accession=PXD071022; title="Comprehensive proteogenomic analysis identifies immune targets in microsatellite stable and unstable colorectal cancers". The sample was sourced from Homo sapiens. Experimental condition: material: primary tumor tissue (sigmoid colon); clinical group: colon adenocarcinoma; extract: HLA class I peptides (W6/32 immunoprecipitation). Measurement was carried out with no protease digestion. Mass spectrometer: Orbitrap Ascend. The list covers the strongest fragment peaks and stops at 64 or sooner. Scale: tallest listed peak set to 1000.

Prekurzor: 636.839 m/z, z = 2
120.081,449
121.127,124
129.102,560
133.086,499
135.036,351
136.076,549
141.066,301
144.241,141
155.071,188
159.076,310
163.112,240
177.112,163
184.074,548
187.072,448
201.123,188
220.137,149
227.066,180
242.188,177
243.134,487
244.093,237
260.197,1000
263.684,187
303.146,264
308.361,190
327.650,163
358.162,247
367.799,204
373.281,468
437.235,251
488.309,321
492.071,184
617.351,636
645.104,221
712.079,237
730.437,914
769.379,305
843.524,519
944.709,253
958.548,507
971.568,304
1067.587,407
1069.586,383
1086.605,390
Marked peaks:
  159.076 a2
  187.072 b2
  242.188 y2-H2O
  260.197 y2
  358.162 int. IED
  373.281 y3
  488.309 y4
  617.351 y5
  730.437 y6
  843.524 y7
  958.548 y8
  1069.586 y9-NH3
  1086.605 y9
Candidates, best first:
- GEQDLIEDLKL (confidence 0.99)
Mods: none
Matched intensity: 43%
Bond coverage: 8 of 10
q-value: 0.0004
Taxon: Homo sapiens
Neutral mass: 1271.663 Da